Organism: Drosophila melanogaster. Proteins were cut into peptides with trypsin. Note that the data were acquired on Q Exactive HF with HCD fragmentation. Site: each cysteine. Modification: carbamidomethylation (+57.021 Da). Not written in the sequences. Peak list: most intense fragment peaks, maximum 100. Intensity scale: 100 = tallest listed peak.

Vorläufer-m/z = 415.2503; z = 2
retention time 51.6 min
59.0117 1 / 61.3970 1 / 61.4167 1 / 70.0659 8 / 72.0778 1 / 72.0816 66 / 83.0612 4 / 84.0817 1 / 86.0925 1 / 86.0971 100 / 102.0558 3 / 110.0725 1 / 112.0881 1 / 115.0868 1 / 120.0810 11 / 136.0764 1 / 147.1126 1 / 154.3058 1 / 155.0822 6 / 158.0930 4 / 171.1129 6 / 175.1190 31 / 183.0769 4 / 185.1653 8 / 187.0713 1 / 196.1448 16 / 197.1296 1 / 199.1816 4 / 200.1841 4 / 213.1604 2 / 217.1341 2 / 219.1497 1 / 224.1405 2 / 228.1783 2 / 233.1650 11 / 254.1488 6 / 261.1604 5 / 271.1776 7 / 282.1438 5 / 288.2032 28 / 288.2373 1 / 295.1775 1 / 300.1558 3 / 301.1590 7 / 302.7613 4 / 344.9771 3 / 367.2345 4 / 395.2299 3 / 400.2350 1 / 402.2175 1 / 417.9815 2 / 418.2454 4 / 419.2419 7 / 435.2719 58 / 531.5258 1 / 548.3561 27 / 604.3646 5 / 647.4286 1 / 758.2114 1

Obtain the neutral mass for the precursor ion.
828.486 Da, obtained as 2 × (m/z − 1.00728).

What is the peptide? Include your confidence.
[Gln->pyro-Glu]-QAVIFLR
Est. probability: 99%
Alternative assignments: none in contention

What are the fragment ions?
86.0971 (imm L/I) | 72.0816 (imm V) | 435.2719 (y(3)) | 175.1190 (y(1)) | 288.2032 (y(2)) | 548.3561 (y(4)) | 120.0810 (imm F) | 233.1650 (int(IF-CO)) | 185.1653 (int(VI-CO)) | 271.1776 (y(2)-NH3) | 254.1488 (a(3)) | 155.0822 (a(2)) | 171.1129 (int(AV)) | 282.1438 (b(3)) | 261.1604 (int(IF)) | 183.0769 (b(2)) | 367.2345 (a(4)) | 418.2454 (y(3)-NH3) | 158.0930 (y(1)-NH3) | 395.2299 (b(4)) | 213.1604 (int(VI)) | 647.4286 (y(5)) | 112.0881 (imm R-NH3)

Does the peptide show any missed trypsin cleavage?
The peptide contains none.

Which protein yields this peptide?
Large ribosomal subunit protein uL4 (RpL4, P09180), residues 169 to 175; number of other genes with the same peptide: 1.